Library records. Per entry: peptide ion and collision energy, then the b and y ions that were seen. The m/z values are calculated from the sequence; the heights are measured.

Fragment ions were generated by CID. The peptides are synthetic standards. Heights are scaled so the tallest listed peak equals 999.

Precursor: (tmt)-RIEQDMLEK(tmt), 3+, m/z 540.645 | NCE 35
376.276  120 = y1; 378.732  30 = b4(2+); 436.245  999 = b5(2+); 501.766  150 = b6(2+)
505.318  200 = y2; 558.308  60 = b7(2+); 618.402  120 = y3; 622.829  50 = b8(2+)
628.398  10 = b3; 749.443  290 = y4; 864.470  10 = y5; 871.484  20 = b5
992.528  10 = y6; 1002.524  20 = b6

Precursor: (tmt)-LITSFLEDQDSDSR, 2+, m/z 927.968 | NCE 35
262.151  110 = y2; 343.254  310 = b1; 377.178  20 = y3; 456.338  280 = b2
464.210  360 = y4; 557.386  180 = b3; 579.237  30 = y5; 644.418  170 = b4
707.295  629 = y6; 791.486  290 = b5; 822.322  280 = y7; 904.570  330 = b6
951.365  130 = y8; 1033.613  390 = b7; 1064.449  200 = y9; 1148.640  999 = b8
1211.517  180 = y10; 1276.699  100 = b9; 1298.550  250 = y11; 1391.726  519 = b10
1399.597  420 = y12; 1478.758  40 = b11; 1512.681  320 = y13; 1593.785  549 = b12
1680.817  40 = b13

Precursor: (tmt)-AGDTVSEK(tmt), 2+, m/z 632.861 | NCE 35
301.207  110 = b1; 346.213  20 = y4(2+); 358.229  90 = b2; 376.276  440 = y1
454.250  20 = y6(2+); 473.256  999 = b3; 505.318  90 = y2; 574.303  140 = b4
592.350  280 = y3; 673.372  100 = b5; 691.419  80 = y4; 760.404  80 = b6
792.466  909 = y5; 889.446  170 = b7; 907.493  150 = y6; 964.515  200 = y7

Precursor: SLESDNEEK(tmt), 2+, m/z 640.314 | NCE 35
201.123  120 = b2; 330.166  140 = b3; 374.706  30 = y4(2+); 376.276  789 = y1
417.198  50 = b4; 475.735  60 = y6(2+); 505.318  999 = y2; 532.225  200 = b5
540.256  799 = y7(2+); 596.798  60 = y8(2+); 634.361  150 = y3; 748.404  300 = y4
775.310  250 = b7; 863.431  180 = y5; 904.353  140 = b8; 950.463  579 = y6
1079.505  100 = y7

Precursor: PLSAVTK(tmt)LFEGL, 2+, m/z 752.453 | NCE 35
298.176  70 = b3; 318.166  50 = y3; 369.213  100 = b4; 463.797  120 = b7(2+)
465.234  110 = y4; 468.282  130 = b5; 518.816  20 = y7(2+); 520.339  270 = b8(2+)
568.350  30 = y8(2+); 569.329  709 = b6; 578.318  180 = y5; 593.873  290 = b9(2+)
603.868  50 = y9(2+); 647.384  40 = y10(2+); 658.395  999 = b10(2+); 686.906  699 = b11(2+)
703.926  60 = y11(2+); 926.587  410 = b7; 935.576  470 = y6; 1036.624  440 = y7
1039.671  370 = b8; 1135.692  90 = y8; 1186.740  90 = b9; 1206.729  60 = y9
1293.762  120 = y10

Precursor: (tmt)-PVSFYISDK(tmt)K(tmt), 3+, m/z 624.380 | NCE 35
367.270  999 = y2(2+); 376.276  229 = y1; 424.784  83 = y3(2+); 426.291  125 = b2
468.300  146 = y4(2+); 513.323  146 = b3; 524.842  83 = y5(2+); 606.374  270 = y6(2+)
660.392  146 = b4; 679.908  187 = y7(2+); 723.424  479 = y8(2+); 733.534  146 = y2
748.432  104 = b9(2+); 772.958  187 = y9(2+); 823.455  208 = b5; 848.561  375 = y3
935.593  146 = y4; 936.539  125 = b6; 1023.571  21 = b7; 1048.677  62 = y5
1138.598  375 = b8; 1211.740  42 = y6

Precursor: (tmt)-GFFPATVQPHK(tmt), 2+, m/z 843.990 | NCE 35
287.192  90 = b1; 376.276  330 = y1; 434.260  350 = b2; 469.785  10 = y6(2+)
513.335  190 = y2; 553.830  390 = y8(2+); 581.328  669 = b3; 610.387  999 = y3
627.364  40 = y9(2+); 656.356  10 = b10(2+); 678.381  40 = b4; 700.898  10 = y10(2+)
738.446  100 = y4; 749.418  160 = b5; 837.514  10 = y5; 850.466  140 = b6
938.562  140 = y6; 949.534  270 = b7; 1009.599  70 = y7; 1077.593  739 = b8
1106.652  879 = y8; 1253.720  160 = y9; 1311.705  160 = b10; 1400.789  30 = y10

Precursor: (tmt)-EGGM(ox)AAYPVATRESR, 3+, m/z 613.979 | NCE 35
262.151  384 = y2; 458.254  77 = y8(2+); 762.365  77 = b6; 789.893  999 = b13(2+)
833.409  77 = b14(2+)

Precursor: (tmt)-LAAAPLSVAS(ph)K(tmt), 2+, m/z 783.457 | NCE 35
343.254  170 = b1; 376.276  460 = y1; 400.709  10 = y5(2+); 414.291  220 = b2
457.251  40 = y6(2+); 485.328  400 = b3; 505.778  30 = y7(2+); 541.296  30 = y8(2+)
543.274  30 = y2; 556.366  999 = b4; 576.815  50 = y9(2+); 612.334  20 = y10(2+)
614.311  70 = y3; 653.418  30 = b5; 713.380  70 = y4; 766.502  270 = b6
800.412  70 = y5; 853.534  110 = b7; 913.496  320 = y6; 952.603  150 = b8
1010.548  410 = y7; 1023.640  130 = b9; 1081.586  130 = y8; 1152.623  80 = y9
1190.638  80 = b10; 1223.660  80 = y10

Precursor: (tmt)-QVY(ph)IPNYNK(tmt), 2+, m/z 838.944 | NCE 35
358.229  260 = b1; 376.276  270 = y1; 432.742  30 = y5(2+); 457.297  210 = b2
489.285  30 = y6(2+); 490.319  170 = y2; 653.382  230 = y3; 660.334  10 = y8(2+)
700.327  320 = b3; 767.425  130 = y4; 813.411  769 = b4; 864.478  999 = y5
910.464  20 = b5; 977.562  190 = y6; 1024.507  150 = b6; 1187.570  110 = b7
1220.591  190 = y7; 1301.613  180 = b8; 1319.660  260 = y8